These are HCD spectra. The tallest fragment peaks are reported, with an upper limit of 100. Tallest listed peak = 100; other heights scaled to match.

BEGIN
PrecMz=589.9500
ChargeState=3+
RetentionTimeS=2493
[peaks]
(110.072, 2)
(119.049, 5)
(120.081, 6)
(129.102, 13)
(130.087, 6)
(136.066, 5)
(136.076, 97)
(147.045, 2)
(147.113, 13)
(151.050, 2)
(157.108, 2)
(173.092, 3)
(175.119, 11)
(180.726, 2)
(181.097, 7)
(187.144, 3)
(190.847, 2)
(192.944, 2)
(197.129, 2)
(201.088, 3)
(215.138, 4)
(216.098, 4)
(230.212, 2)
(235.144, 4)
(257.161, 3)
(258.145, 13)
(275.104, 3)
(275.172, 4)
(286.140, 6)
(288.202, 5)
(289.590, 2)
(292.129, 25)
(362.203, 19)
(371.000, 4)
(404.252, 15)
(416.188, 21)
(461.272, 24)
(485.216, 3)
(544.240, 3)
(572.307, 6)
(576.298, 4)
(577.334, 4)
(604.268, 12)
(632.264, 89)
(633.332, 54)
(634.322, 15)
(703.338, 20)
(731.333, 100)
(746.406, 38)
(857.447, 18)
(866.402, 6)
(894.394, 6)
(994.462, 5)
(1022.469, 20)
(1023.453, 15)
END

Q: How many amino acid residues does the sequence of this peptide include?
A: Peptide length = 16 residues.

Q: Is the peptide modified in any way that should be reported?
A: None to report.

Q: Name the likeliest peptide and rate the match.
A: RSGDSEVYQLGDVSQK
P(correct): 90%
Not ruled out: nothing close

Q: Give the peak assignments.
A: 147.11 -> y1 | 275.17 -> y2 | 362.20 -> y3 | 461.27 -> y4 | 576.30 -> y5 | 746.41 -> y7 | 416.19 -> b4 | 632.26 -> b6 | 731.33 -> b7 | 894.39 -> b8 | 129.10 -> y1-H2O | 130.09 -> y1-NH3 | 257.16 -> y2-H2O | 258.15 -> y2-NH3 | 173.09 -> y3-NH3++ | 604.27 -> a6 | 703.34 -> a7 | 866.40 -> a8 | 216.10 -> internal-SQ | 286.14 -> internal-LGD | 292.13 -> internal-YQ | 136.08 -> Imm-Y

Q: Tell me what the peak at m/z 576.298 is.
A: The ion y5 accounts for m/z 576.298: the last 5 residues (DVSQK), charge 1+.

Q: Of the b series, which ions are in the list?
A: b4, b6, b7 and b8.

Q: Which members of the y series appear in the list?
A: y1, y2, y3, y4, y5 and y7.

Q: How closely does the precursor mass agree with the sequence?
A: Against the calculated m/z of 589.9551, the error is -8.7 ppm.